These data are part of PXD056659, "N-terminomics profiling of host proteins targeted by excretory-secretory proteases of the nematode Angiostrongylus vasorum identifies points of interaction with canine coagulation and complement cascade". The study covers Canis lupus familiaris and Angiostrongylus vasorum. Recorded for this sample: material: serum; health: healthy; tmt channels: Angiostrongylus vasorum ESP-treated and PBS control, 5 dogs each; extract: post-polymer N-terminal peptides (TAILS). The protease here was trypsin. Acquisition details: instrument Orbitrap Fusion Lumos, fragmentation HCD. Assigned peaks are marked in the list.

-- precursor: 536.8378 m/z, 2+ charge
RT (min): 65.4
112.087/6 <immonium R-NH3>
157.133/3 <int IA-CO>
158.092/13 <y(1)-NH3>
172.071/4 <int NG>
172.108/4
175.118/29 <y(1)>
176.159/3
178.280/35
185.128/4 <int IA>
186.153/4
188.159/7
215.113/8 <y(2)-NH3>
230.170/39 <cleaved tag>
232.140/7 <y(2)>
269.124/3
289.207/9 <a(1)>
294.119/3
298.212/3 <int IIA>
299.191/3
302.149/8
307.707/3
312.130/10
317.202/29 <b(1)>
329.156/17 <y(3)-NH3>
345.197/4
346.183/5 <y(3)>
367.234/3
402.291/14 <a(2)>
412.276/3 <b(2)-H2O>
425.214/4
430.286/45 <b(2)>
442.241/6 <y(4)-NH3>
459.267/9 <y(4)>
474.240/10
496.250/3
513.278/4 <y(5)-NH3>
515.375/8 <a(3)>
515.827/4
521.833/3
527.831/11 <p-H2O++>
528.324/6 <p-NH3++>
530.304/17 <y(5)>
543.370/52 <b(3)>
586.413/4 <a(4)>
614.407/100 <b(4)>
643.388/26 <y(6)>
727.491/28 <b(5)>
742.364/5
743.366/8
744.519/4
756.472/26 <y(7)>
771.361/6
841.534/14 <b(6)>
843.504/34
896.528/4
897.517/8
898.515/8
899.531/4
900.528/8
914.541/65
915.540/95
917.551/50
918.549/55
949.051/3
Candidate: (tmt)-SIIALNGR
Assignment confidence: high
Monoisotopic mass: 1071.6603 Da
Precursor error: +0.7 ppm
Bonds covered: 7 of 7
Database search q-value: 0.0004
Neutral mass: 1071.661 Da
Cleavage: one end was not made by the enzyme
Order taken from the database: none